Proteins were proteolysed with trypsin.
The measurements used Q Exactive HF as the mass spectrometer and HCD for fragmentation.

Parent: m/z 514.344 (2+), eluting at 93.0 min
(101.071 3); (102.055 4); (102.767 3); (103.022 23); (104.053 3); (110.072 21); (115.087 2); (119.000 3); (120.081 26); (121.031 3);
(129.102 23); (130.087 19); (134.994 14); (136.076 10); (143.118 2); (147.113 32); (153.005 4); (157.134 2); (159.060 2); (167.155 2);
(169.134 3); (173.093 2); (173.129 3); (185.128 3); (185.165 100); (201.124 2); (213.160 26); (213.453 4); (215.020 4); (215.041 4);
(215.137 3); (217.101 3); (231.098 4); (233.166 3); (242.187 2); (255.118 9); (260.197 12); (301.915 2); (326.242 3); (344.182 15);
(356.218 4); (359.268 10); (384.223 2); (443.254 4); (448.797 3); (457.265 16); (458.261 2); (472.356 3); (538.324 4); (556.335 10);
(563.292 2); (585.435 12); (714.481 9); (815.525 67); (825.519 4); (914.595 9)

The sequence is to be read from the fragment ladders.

Precursor (2+) at m/z 514.344: neutral mass 1026.673 Da.

From a start of water plus a proton (19.018), the y ions read from the C-terminal end:
y1 147.113: +128.095 = K
y2 260.197: +113.084 = L/I
y3 359.268: +99.071 = V
y4 472.356: +113.088 = L/I
y5 585.435: +113.079 = L/I
y6 714.481: +129.046 = E
y7 815.525: +101.044 = T
y8 914.595: +99.070 = V
End of the y ladder to MH+: 113.09 = L/I

b series, N-terminal end first, starting from the mass of a proton (1.007):
b2 213.160: +212.153 = perhaps L/I + V (order unknown)
b4 443.254: +230.094 = perhaps E + T, or M + V (order unknown)
b5 556.335: +113.081 = L/I

matched_peptide = LVTELLVLK; calculated_mass = 1026.669 Da. Caveat: nothing in these steps tells L from I.

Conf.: high
Identified fragments: 102.055: imm E, 129.102: y1-H2O, 130.087: y1-NH3, 147.113: y1, 173.129: int VT-CO, 185.165: a2, 201.124: int VT, 213.160: b2, 231.098: int TE, 242.187: y2-H2O, 260.197: y2, 326.242: int LLV, 344.182: int TEL, 356.218: int ELL, 359.268: y3, 443.254: b4, 448.797: y8-H2O 2+, 457.265: int TELL, 472.356: y4, 538.324: b5-H2O, 556.335: b5, 585.435: y5, 714.481: y6, 815.525: y7, 914.595: y8